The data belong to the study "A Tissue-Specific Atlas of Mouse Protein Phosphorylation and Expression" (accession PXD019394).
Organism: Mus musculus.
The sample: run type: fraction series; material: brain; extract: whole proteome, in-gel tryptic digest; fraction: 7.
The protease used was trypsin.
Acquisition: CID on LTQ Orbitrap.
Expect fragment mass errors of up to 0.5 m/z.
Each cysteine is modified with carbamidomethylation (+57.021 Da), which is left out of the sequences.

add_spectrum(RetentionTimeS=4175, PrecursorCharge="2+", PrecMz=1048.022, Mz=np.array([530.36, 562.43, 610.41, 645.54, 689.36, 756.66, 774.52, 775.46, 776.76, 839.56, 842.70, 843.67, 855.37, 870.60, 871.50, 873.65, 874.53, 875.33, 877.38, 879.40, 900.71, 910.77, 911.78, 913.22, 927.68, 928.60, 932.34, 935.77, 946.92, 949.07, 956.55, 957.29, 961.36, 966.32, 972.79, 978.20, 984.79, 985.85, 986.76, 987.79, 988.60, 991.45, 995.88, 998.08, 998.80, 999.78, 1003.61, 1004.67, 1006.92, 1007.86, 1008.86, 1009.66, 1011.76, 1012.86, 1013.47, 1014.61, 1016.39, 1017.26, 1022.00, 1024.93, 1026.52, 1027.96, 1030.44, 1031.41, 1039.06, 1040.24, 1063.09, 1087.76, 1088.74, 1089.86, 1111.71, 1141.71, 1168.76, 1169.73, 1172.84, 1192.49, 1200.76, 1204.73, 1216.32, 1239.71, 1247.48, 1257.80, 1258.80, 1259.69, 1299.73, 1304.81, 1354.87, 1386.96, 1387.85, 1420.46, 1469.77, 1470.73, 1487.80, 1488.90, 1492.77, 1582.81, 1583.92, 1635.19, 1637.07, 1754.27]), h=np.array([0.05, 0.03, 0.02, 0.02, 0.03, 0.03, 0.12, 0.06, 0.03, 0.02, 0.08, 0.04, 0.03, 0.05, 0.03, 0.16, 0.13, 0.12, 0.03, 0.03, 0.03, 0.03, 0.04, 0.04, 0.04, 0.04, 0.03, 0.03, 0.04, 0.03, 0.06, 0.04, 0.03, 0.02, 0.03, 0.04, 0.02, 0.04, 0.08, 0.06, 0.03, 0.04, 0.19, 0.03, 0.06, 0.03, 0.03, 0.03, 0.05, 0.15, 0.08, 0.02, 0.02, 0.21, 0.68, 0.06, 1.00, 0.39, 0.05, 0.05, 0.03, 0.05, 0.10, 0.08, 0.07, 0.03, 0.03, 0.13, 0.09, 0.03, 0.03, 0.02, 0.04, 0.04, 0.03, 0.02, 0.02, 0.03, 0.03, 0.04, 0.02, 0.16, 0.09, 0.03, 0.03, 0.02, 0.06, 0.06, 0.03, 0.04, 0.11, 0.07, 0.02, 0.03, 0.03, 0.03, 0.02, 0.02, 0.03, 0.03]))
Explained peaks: {"645.54": "y5", "774.52": "y6", "873.65": "y7", "986.76": "y8", "1087.76": "y9", "1200.76": "y10", "1257.80": "y11", "1386.96": "y12", "877.38": "b8-H2O", "1204.73": "b11-H2O", "775.46": "y6 13C", "987.79": "y8 13C", "1088.74": "y9 13C", "1258.80": "y11 13C", "1387.85": "y12 13C"}
Best match: MTDIM(+15.99)TEGITIVEDINKR
How sure: probable
Other contenders: none found
PTMs: oxidation on M5 | Formula: C87H151N23O32S2 | Explained intensity: 17% | Backbone bonds with an ion: 8 of 17 | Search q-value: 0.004 | Observed mass: 2094.029 Da | Stretches of unproven order: M1-T6, D14-R18